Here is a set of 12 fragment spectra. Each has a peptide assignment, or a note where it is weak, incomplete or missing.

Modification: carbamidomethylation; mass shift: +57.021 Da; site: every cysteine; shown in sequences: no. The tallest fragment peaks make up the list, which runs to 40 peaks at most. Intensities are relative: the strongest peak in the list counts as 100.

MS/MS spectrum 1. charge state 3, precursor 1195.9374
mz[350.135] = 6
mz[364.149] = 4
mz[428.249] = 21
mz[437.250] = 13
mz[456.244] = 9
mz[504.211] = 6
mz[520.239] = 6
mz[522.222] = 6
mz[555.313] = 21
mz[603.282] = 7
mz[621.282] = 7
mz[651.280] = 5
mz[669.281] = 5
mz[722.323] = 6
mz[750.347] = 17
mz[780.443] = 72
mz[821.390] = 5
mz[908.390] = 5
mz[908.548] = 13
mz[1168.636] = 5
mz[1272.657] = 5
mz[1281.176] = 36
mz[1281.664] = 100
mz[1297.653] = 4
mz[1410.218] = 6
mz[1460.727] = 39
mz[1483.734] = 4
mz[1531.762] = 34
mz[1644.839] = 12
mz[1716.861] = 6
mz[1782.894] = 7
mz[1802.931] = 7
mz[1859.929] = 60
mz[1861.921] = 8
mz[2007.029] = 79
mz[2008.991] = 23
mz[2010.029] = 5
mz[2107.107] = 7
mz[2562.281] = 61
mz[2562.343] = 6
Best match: VASFDTFASVPTSGLVFGSALAYEMEKPFVYVR
How sure: 90%
Could also be: none
PTMs: none | Backbone bonds with an ion: 14 of 32 | Residues whose order the peaks leave open: V1-D5, F7-V10, P11-V16, S19-A20, M25-E26, P28-V30, Y31-R33
Matched peaks:
mz[350.135] = 6 = internal SFD
mz[364.149] = 4 = internal FDT
mz[428.249] = 21 = ?
mz[437.250] = 13 = y3
mz[456.244] = 9 = internal PTSGL
mz[504.211] = 6 = ?
mz[520.239] = 6 = b5
mz[522.222] = 6 = ?
mz[555.313] = 21 = internal PTSGLV
mz[603.282] = 7 = b6-H2O
mz[621.282] = 7 = b6
mz[651.280] = 5 = ?
mz[669.281] = 5 = ?
mz[722.323] = 6 = ?
mz[750.347] = 17 = b7-H2O
mz[780.443] = 72 = y6
mz[821.390] = 5 = b8-H2O
mz[908.390] = 5 = ?
mz[908.548] = 13 = y7
mz[1168.636] = 5 = y9
mz[1272.657] = 5 = y23-NH3++
mz[1281.176] = 36 = y23++
mz[1281.664] = 100 = ?
mz[1297.653] = 4 = y10
mz[1410.218] = 6 = ?
mz[1460.727] = 39 = y11
mz[1483.734] = 4 = ?
mz[1531.762] = 34 = y12
mz[1644.839] = 12 = y13
mz[1716.861] = 6 = ?
mz[1782.894] = 7 = ?
mz[1802.931] = 7 = y15
mz[1859.929] = 60 = y16
mz[1861.921] = 8 = ?
mz[2007.029] = 79 = y17
mz[2008.991] = 23 = ?
mz[2010.029] = 5 = ?
mz[2107.107] = 7 = ?
mz[2562.281] = 61 = ?
mz[2562.343] = 6 = ?

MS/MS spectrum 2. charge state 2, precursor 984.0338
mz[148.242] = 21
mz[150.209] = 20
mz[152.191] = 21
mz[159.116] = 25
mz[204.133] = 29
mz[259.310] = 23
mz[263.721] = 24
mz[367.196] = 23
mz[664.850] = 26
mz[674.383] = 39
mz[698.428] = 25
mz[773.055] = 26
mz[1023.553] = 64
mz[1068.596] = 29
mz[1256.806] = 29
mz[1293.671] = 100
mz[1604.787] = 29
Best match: KAVEFVGNVSLATVNAYGK
How sure: 60%
Could also be: anything else (40%)
Matched peaks:
mz[148.242] = 21 = ?
mz[150.209] = 20 = ?
mz[152.191] = 21 = ?
mz[159.116] = 25 = ?
mz[204.133] = 29 = y2
mz[259.310] = 23 = ?
mz[263.721] = 24 = ?
mz[367.196] = 23 = y3
mz[664.850] = 26 = ?
mz[674.383] = 39 = b6
mz[698.428] = 25 = ?
mz[773.055] = 26 = ?
mz[1023.553] = 64 = ?
mz[1068.596] = 29 = ?
mz[1256.806] = 29 = ?
mz[1293.671] = 100 = y13
mz[1604.787] = 29 = ?

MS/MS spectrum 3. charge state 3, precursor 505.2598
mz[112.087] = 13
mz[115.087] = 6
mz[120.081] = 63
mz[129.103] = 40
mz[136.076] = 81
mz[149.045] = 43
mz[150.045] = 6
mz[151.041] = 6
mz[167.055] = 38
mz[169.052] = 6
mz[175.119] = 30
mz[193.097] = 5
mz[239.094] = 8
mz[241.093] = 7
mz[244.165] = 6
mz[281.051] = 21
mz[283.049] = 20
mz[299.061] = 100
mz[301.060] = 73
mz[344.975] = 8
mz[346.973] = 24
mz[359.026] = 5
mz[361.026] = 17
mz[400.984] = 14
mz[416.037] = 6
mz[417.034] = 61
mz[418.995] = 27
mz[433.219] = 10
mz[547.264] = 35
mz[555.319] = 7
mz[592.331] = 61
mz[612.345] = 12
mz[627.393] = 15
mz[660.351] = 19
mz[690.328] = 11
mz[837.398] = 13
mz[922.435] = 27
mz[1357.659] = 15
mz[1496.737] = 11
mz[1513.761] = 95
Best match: RFENIFDNFRR
How sure: 99%
Could also be: none
PTMs: none | Backbone bonds with an ion: 6 of 10 | Residues whose order the peaks leave open: F2-E3, F6-D7, N8-R10
Matched peaks:
mz[112.087] = 13 = imm R-NH3
mz[115.087] = 6 = ?
mz[120.081] = 63 = imm F
mz[129.103] = 40 = ?
mz[136.076] = 81 = ?
mz[149.045] = 43 = ?
mz[150.045] = 6 = ?
mz[151.041] = 6 = ?
mz[167.055] = 38 = ?
mz[169.052] = 6 = ?
mz[175.119] = 30 = y1
mz[193.097] = 5 = ?
mz[239.094] = 8 = ?
mz[241.093] = 7 = ?
mz[244.165] = 6 = ?
mz[281.051] = 21 = ?
mz[283.049] = 20 = ?
mz[299.061] = 100 = ?
mz[301.060] = 73 = ?
mz[344.975] = 8 = ?
mz[346.973] = 24 = ?
mz[359.026] = 5 = ?
mz[361.026] = 17 = ?
mz[400.984] = 14 = ?
mz[416.037] = 6 = ?
mz[417.034] = 61 = ?
mz[418.995] = 27 = ?
mz[433.219] = 10 = b3
mz[547.264] = 35 = b4
mz[555.319] = 7 = ?
mz[592.331] = 61 = y4
mz[612.345] = 12 = ?
mz[627.393] = 15 = ?
mz[660.351] = 19 = b5
mz[690.328] = 11 = y5-NH3
mz[837.398] = 13 = y6-NH3
mz[922.435] = 27 = b7
mz[1357.659] = 15 = y10
mz[1496.737] = 11 = ?
mz[1513.761] = 95 = parent

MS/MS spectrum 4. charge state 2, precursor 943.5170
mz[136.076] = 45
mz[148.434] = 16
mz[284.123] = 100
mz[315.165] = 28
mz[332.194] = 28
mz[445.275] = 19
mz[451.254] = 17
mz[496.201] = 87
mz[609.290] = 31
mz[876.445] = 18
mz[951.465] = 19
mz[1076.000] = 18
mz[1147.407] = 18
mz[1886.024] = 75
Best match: (pyro)-QTPADLIDKVTYLIQGK
How sure: 90%
Could also be: none
PTMs: cyclisation to pyroglutamate on the N-terminus | Backbone bonds with an ion: 4 of 16 | Residues whose order the peaks leave open: Q1-D5, I7-L13, Q15-K17
Matched peaks:
mz[136.076] = 45 = imm Y
mz[148.434] = 16 = ?
mz[284.123] = 100 = internal PAD
mz[315.165] = 28 = y3-NH3
mz[332.194] = 28 = y3
mz[445.275] = 19 = y4
mz[451.254] = 17 = ?
mz[496.201] = 87 = b5
mz[609.290] = 31 = b6
mz[876.445] = 18 = ?
mz[951.465] = 19 = ?
mz[1076.000] = 18 = ?
mz[1147.407] = 18 = ?
mz[1886.024] = 75 = parent

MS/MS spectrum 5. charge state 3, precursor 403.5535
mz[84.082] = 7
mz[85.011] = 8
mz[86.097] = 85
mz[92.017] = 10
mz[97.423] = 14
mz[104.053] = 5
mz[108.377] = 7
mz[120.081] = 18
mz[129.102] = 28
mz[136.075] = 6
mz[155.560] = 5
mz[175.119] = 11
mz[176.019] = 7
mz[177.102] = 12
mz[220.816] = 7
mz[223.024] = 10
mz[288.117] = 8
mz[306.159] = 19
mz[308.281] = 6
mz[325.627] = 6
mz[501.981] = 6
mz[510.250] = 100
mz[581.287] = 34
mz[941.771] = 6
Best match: VKTGELAGFMR
How sure: 90%
Could also be: none
PTMs: none | Backbone bonds with an ion: 4 of 10 | Residues whose order the peaks leave open: V1-L6, G8-F9
Matched peaks:
mz[84.082] = 7 = imm K-NH3
mz[85.011] = 8 = ?
mz[86.097] = 85 = imm L/I
mz[92.017] = 10 = ?
mz[97.423] = 14 = ?
mz[104.053] = 5 = imm M
mz[108.377] = 7 = ?
mz[120.081] = 18 = imm F
mz[129.102] = 28 = ?
mz[136.075] = 6 = ?
mz[155.560] = 5 = ?
mz[175.119] = 11 = y1
mz[176.019] = 7 = ?
mz[177.102] = 12 = ?
mz[220.816] = 7 = ?
mz[223.024] = 10 = ?
mz[288.117] = 8 = internal TGE
mz[306.159] = 19 = y2
mz[308.281] = 6 = ?
mz[325.627] = 6 = ?
mz[501.981] = 6 = ?
mz[510.250] = 100 = y4
mz[581.287] = 34 = y5
mz[941.771] = 6 = ?

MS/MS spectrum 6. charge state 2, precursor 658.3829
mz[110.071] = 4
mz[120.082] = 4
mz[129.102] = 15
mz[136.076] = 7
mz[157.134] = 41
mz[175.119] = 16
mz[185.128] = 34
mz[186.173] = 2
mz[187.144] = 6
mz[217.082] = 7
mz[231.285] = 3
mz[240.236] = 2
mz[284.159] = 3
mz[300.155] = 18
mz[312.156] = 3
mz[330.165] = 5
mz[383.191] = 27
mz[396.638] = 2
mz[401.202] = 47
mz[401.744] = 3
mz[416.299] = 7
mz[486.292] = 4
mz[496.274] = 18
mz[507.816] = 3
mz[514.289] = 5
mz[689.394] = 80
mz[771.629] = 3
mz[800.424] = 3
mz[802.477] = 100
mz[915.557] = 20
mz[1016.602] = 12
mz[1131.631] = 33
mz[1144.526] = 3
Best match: ALDTILGTDKIR
How sure: 99%
Could also be: none
PTMs: none | Backbone bonds with an ion: 7 of 11 | Residues whose order the peaks leave open: A1-L2, G7-D9, K10-I11
Matched peaks:
mz[110.071] = 4 = ?
mz[120.082] = 4 = ?
mz[129.102] = 15 = ?
mz[136.076] = 7 = ?
mz[157.134] = 41 = a2
mz[175.119] = 16 = y1
mz[185.128] = 34 = b2
mz[186.173] = 2 = ?
mz[187.144] = 6 = ?
mz[217.082] = 7 = internal DT
mz[231.285] = 3 = ?
mz[240.236] = 2 = ?
mz[284.159] = 3 = ?
mz[300.155] = 18 = b3
mz[312.156] = 3 = internal LDT-H2O
mz[330.165] = 5 = internal LDT
mz[383.191] = 27 = b4-H2O
mz[396.638] = 2 = ?
mz[401.202] = 47 = b4
mz[401.744] = 3 = y7++
mz[416.299] = 7 = y3
mz[486.292] = 4 = a5
mz[496.274] = 18 = b5-H2O
mz[507.816] = 3 = ?
mz[514.289] = 5 = b5
mz[689.394] = 80 = y6
mz[771.629] = 3 = ?
mz[800.424] = 3 = ?
mz[802.477] = 100 = y7
mz[915.557] = 20 = y8
mz[1016.602] = 12 = y9
mz[1131.631] = 33 = y10
mz[1144.526] = 3 = ?

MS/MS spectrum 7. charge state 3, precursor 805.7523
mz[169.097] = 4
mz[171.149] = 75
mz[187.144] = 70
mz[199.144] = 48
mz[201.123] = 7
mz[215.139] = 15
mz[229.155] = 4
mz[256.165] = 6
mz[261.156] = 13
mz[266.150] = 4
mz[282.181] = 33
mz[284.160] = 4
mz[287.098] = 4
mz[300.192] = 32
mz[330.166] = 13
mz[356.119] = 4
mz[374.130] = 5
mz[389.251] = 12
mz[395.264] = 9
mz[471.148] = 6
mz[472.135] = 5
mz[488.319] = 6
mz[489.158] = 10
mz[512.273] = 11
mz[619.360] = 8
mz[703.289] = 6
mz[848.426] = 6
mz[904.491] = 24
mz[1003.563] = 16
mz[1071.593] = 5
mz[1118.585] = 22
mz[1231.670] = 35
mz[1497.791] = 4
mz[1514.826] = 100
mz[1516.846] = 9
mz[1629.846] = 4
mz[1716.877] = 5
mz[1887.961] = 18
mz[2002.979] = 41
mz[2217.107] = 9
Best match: VVTIDGNSDPSVLDVVGEMVKNK
How sure: 99%
Could also be: none
PTMs: none | Backbone bonds with an ion: 15 of 22 | Residues whose order the peaks leave open: G6-N7, P10-V12, V16-E18, N22-K23
Matched peaks:
mz[169.097] = 4 = ?
mz[171.149] = 75 = a2
mz[187.144] = 70 = internal TI-CO
mz[199.144] = 48 = b2
mz[201.123] = 7 = internal VT
mz[215.139] = 15 = internal TI
mz[229.155] = 4 = ?
mz[256.165] = 6 = internal VVG
mz[261.156] = 13 = y2
mz[266.150] = 4 = internal PSV-H2O
mz[282.181] = 33 = b3-H2O
mz[284.160] = 4 = internal PSV
mz[287.098] = 4 = internal DGN
mz[300.192] = 32 = b3
mz[330.166] = 13 = internal TID
mz[356.119] = 4 = ?
mz[374.130] = 5 = internal DGNS
mz[389.251] = 12 = y3
mz[395.264] = 9 = b4-H2O
mz[471.148] = 6 = ?
mz[472.135] = 5 = ?
mz[488.319] = 6 = y4
mz[489.158] = 10 = ?
mz[512.273] = 11 = internal PSVLD
mz[619.360] = 8 = y5
mz[703.289] = 6 = ?
mz[848.426] = 6 = ?
mz[904.491] = 24 = y8
mz[1003.563] = 16 = y9
mz[1071.593] = 5 = ?
mz[1118.585] = 22 = y10
mz[1231.670] = 35 = y11
mz[1497.791] = 4 = y14-NH3
mz[1514.826] = 100 = y14
mz[1516.846] = 9 = ?
mz[1629.846] = 4 = y15
mz[1716.877] = 5 = y16
mz[1887.961] = 18 = y18
mz[2002.979] = 41 = y19
mz[2217.107] = 9 = y21

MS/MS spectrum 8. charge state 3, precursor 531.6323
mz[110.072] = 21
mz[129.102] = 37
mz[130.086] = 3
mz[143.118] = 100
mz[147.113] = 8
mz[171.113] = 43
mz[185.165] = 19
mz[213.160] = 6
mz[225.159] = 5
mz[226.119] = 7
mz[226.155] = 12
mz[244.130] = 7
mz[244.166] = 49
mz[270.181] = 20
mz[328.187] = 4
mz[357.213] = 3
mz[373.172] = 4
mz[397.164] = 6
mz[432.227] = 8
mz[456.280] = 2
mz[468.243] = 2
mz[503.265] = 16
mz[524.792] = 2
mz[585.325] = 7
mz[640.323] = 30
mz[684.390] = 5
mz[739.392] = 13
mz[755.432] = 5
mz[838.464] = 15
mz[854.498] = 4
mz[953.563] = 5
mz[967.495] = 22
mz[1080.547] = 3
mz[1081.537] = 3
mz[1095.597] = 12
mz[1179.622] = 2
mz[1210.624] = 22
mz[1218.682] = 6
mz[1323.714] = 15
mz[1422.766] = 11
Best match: GIVLDKEVVHAGMPK
How sure: 99%
Could also be: none
PTMs: none | Backbone bonds with an ion: 13 of 14 | Residues whose order the peaks leave open: G1-I2
Matched peaks:
mz[110.072] = 21 = imm H
mz[129.102] = 37 = y1-H2O
mz[130.086] = 3 = y1-NH3
mz[143.118] = 100 = a2
mz[147.113] = 8 = y1
mz[171.113] = 43 = b2
mz[185.165] = 19 = internal IV-CO
mz[213.160] = 6 = internal IV
mz[225.159] = 5 = ?
mz[226.119] = 7 = ?
mz[226.155] = 12 = y2-H2O
mz[244.130] = 7 = internal DK
mz[244.166] = 49 = y2
mz[270.181] = 20 = b3
mz[328.187] = 4 = internal VLD
mz[357.213] = 3 = internal LDK
mz[373.172] = 4 = internal DKE
mz[397.164] = 6 = internal HAGM
mz[432.227] = 8 = y4
mz[456.280] = 2 = internal VLDK
mz[468.243] = 2 = ?
mz[503.265] = 16 = y5
mz[524.792] = 2 = ?
mz[585.325] = 7 = ?
mz[640.323] = 30 = y6
mz[684.390] = 5 = ?
mz[739.392] = 13 = y7
mz[755.432] = 5 = b7
mz[838.464] = 15 = y8
mz[854.498] = 4 = b8
mz[953.563] = 5 = b9
mz[967.495] = 22 = y9
mz[1080.547] = 3 = ?
mz[1081.537] = 3 = ?
mz[1095.597] = 12 = y10
mz[1179.622] = 2 = ?
mz[1210.624] = 22 = y11
mz[1218.682] = 6 = b12
mz[1323.714] = 15 = y12
mz[1422.766] = 11 = y13

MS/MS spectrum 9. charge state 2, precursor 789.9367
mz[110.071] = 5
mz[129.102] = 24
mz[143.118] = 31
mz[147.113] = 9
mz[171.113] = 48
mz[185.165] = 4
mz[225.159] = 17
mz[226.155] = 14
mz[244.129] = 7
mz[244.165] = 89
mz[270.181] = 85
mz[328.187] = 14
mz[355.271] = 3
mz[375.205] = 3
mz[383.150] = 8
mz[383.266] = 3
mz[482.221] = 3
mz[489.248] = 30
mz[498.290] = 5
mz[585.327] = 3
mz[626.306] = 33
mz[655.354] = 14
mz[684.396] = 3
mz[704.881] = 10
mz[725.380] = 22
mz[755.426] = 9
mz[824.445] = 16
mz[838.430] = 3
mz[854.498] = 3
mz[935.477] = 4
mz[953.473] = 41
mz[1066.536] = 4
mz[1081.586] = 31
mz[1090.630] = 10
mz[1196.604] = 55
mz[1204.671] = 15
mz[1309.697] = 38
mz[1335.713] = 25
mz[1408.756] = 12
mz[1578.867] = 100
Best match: GIVLDKEVVHGGMPK
How sure: 99%
Could also be: none
PTMs: none | Backbone bonds with an ion: 12 of 14 | Residues whose order the peaks leave open: G1-I2
Matched peaks:
mz[110.071] = 5 = imm H
mz[129.102] = 24 = y1-H2O
mz[143.118] = 31 = a2
mz[147.113] = 9 = y1
mz[171.113] = 48 = b2
mz[185.165] = 4 = ?
mz[225.159] = 17 = ?
mz[226.155] = 14 = y2-H2O
mz[244.129] = 7 = internal DK
mz[244.165] = 89 = y2
mz[270.181] = 85 = b3
mz[328.187] = 14 = internal VLD
mz[355.271] = 3 = a4
mz[375.205] = 3 = y3
mz[383.150] = 8 = internal HGGM
mz[383.266] = 3 = b4
mz[482.221] = 3 = ?
mz[489.248] = 30 = y5
mz[498.290] = 5 = b5
mz[585.327] = 3 = ?
mz[626.306] = 33 = y6
mz[655.354] = 14 = y12++
mz[684.396] = 3 = ?
mz[704.881] = 10 = y13++
mz[725.380] = 22 = y7
mz[755.426] = 9 = b7
mz[824.445] = 16 = y8
mz[838.430] = 3 = ?
mz[854.498] = 3 = b8
mz[935.477] = 4 = y9-H2O
mz[953.473] = 41 = y9
mz[1066.536] = 4 = ?
mz[1081.586] = 31 = y10
mz[1090.630] = 10 = b10
mz[1196.604] = 55 = y11
mz[1204.671] = 15 = b12
mz[1309.697] = 38 = y12
mz[1335.713] = 25 = b13
mz[1408.756] = 12 = y13
mz[1578.867] = 100 = parent

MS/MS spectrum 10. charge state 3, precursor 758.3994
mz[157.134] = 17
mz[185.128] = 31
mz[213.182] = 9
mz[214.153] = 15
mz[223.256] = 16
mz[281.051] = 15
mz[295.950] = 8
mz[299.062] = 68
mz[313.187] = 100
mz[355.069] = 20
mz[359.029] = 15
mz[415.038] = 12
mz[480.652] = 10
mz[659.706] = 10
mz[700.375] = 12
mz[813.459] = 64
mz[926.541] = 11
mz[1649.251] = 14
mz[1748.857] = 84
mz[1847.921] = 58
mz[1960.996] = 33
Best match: LAQLVSECGNKEVLEQAEKK
How sure: 60%
Could also be: anything else (40%)
Matched peaks:
mz[157.134] = 17 = a2
mz[185.128] = 31 = b2
mz[213.182] = 9 = ?
mz[214.153] = 15 = ?
mz[223.256] = 16 = ?
mz[281.051] = 15 = ?
mz[295.950] = 8 = ?
mz[299.062] = 68 = ?
mz[313.187] = 100 = b3
mz[355.069] = 20 = ?
mz[359.029] = 15 = ?
mz[415.038] = 12 = ?
mz[480.652] = 10 = ?
mz[659.706] = 10 = ?
mz[700.375] = 12 = ?
mz[813.459] = 64 = ?
mz[926.541] = 11 = y8-H2O
mz[1649.251] = 14 = ?
mz[1748.857] = 84 = y15
mz[1847.921] = 58 = y16
mz[1960.996] = 33 = y17

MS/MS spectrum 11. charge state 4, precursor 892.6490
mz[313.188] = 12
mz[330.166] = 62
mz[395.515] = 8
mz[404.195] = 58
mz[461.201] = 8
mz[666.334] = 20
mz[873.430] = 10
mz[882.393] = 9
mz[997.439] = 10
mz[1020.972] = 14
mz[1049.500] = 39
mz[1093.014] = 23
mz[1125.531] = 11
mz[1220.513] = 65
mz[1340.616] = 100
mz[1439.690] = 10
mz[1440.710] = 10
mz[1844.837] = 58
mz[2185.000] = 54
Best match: SEIMIHYGCEYSGPVEEFVSQKDSEYVCPK
How sure: 90%
Could also be: none
PTMs: only the fixed ones | Backbone bonds with an ion: 14 of 29 | Residues whose order the peaks leave open: S1-I3, I5-E10, P14-V15, E16-F18, S20-Q21, S24-E25, Y26-V27, C28-K30
Matched peaks:
mz[313.188] = 12 = ?
mz[330.166] = 62 = b3
mz[395.515] = 8 = ?
mz[404.195] = 58 = y3
mz[461.201] = 8 = b4
mz[666.334] = 20 = y5
mz[873.430] = 10 = ?
mz[882.393] = 9 = y7
mz[997.439] = 10 = y8
mz[1020.972] = 14 = y17++
mz[1049.500] = 39 = y18++
mz[1093.014] = 23 = y19++
mz[1125.531] = 11 = y9
mz[1220.513] = 65 = b10
mz[1340.616] = 100 = y11
mz[1439.690] = 10 = y12
mz[1440.710] = 10 = ?
mz[1844.837] = 58 = y15
mz[2185.000] = 54 = y19

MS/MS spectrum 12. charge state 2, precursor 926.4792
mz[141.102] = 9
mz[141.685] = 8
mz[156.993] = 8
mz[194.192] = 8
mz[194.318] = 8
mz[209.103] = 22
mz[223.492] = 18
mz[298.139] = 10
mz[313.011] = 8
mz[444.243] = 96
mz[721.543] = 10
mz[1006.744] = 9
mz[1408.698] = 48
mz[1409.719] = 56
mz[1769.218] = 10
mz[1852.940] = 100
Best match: HAQVWRDILSAMPAEK
How sure: 60%
Could also be: anything else (40%)
Matched peaks:
mz[141.102] = 9 = ?
mz[141.685] = 8 = ?
mz[156.993] = 8 = ?
mz[194.192] = 8 = ?
mz[194.318] = 8 = ?
mz[209.103] = 22 = b2
mz[223.492] = 18 = ?
mz[298.139] = 10 = internal PAE
mz[313.011] = 8 = ?
mz[444.243] = 96 = y4
mz[721.543] = 10 = ?
mz[1006.744] = 9 = ?
mz[1408.698] = 48 = b12
mz[1409.719] = 56 = ?
mz[1769.218] = 10 = ?
mz[1852.940] = 100 = ?

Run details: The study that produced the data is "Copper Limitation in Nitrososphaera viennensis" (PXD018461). Sample source (organism): Nitrososphaera viennensis EN76. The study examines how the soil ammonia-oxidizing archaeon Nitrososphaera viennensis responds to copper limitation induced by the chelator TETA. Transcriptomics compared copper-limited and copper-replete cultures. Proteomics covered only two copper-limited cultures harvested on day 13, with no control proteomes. Digestion protease: trypsin. Spectra were acquired on Q Exactive Plus. Processing: isotope clusters collapsed and converted to charge 1; other peaks left as measured.